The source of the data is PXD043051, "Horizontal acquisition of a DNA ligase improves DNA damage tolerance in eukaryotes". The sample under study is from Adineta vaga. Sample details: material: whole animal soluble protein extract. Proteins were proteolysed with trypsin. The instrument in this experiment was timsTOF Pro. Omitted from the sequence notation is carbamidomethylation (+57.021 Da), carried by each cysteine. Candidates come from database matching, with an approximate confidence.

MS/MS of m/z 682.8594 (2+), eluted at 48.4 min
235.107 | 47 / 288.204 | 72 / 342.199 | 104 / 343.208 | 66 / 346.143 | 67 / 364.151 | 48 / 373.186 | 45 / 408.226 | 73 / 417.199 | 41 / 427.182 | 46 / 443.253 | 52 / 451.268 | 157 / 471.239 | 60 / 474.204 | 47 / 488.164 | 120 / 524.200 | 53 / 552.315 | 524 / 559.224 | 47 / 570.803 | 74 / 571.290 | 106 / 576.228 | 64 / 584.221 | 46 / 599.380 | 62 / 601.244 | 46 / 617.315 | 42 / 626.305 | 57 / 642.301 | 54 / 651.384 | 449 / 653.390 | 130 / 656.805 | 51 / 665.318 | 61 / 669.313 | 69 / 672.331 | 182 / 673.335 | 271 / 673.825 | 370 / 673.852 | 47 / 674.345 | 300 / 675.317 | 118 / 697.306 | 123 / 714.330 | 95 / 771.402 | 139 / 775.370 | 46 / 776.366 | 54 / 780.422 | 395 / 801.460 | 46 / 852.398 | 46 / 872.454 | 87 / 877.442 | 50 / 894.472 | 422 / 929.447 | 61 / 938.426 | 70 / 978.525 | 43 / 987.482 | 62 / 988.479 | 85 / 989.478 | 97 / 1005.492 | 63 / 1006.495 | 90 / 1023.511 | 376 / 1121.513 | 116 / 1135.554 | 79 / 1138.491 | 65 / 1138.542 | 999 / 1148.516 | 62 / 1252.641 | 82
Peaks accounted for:
288.204,y2 +IR
451.268,y3 +Y
552.315,y4 +T
651.384,y5 +V
780.422,y6 +E
894.472,y7 +N
1023.511,y8 +E
1138.542,y9 +D
626.305,y10^2 +I
342.199,b3 +LID
471.239,b4 +E
714.330,b6 +NE
877.442,y7-17
1005.492,y8-18
1006.495,y8-17
1121.513,y9-17
617.315,y10-18^2
697.306,b6-17
443.253,a4
673.852,parent-18^2
674.345,parent-17^2
488.164,internal DENE
Rank 1: LIDENEVTYIR
Est. probability: 0.99
Modifications: none
Formula: C60H97N15O21
Intensity explained: 58%
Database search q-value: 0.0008
Observed mass: 1363.704 Da